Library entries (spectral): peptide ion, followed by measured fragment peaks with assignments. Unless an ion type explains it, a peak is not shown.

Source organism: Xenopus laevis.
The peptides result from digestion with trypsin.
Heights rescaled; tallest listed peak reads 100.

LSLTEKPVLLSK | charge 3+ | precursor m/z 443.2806
86.097 69 immonium L/I
129.102 40 y1-H2O+
147.113 37 y1+
173.126 30 a2+
201.124 38 b2+
234.150 19 y2+
564.345 27 y10++
656.438 46 y6+
1014.625 49 y9+
1109.722 16 y10-H2O+
1127.720 81 y10+
1214.758 100 y11+
Chance of being right: 0.99